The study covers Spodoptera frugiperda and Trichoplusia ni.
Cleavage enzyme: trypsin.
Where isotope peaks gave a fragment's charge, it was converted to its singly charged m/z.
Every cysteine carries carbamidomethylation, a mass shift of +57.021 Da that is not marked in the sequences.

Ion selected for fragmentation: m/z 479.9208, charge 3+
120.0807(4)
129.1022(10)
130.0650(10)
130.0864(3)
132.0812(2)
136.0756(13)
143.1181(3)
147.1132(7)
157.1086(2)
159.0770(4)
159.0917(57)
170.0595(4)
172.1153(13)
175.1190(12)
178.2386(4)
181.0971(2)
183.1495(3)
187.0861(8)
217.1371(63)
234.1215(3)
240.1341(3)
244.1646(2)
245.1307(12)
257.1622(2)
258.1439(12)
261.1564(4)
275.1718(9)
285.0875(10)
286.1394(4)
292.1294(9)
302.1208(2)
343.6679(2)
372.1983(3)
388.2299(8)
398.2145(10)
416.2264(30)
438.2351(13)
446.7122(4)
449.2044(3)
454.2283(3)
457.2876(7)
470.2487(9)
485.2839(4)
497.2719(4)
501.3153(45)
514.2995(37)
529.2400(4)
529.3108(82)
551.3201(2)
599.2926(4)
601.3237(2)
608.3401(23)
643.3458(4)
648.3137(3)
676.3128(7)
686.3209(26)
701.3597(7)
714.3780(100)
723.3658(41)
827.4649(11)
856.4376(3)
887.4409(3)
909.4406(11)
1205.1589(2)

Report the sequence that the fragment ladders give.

In neutral form, the 3+ precursor at m/z 479.9208 has a mass of 1436.741 Da.

y ions read from the C-terminal end; the starting point is water plus a proton (19.018):
y1 147.1132: +128.0954 = K
y2 275.1718: +128.0586 = Q
y3 438.2351: +163.0633 = Y
y4 551.3201: +113.0850 = L/I
y5 608.3401: +57.0200 = G
y6 723.3658: +115.0257 = D
y7 909.4406: +186.0748 = W
Going from the last y ion to the whole peptide (MH+): 528.31 = an unassigned stretch

The b-ion series, read from the N-terminus, with a start of 1.007 (one proton):
b? 416.2264: +415.2191 = an unassigned stretch
b? 529.3108: +113.0844 = L/I
b? 887.4409: +358.1301 = an unassigned stretch

Putting the steps together: [415.2191]LWDGLYQK. This is not a full sequence. L stands for leucine or isoleucine, which have the same mass.

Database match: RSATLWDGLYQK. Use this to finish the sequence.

415.2191: RSAT, 415.218 by calculation
Total: 1436.741 Da calculated, 1436.741 Da from the precursor.

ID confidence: high, 99%
Annotation: [(129.1022, "y1-H2O"), (130.0864, "y1-NH3"), (136.0756, "Imm-Y"), (147.1132, "y1"), (159.0917, "Imm-W"), (257.1622, "y2-H2O"), (258.1439, "y2-NH3"), (275.1718, "y2"), (286.1394, "int. DGL"), (388.2299, "a4"), (398.2145, "b4-H2O"), (416.2264, "b4"), (438.2351, "y3"), (446.7122, "y7-NH3++"), (449.2044, "int. DGLY"), (501.3153, "a5"), (529.3108, "b5"), (551.3201, "y4"), (608.3401, "y5"), (723.3658, "y6"), (887.4409, "b8"), (909.4406, "y7")]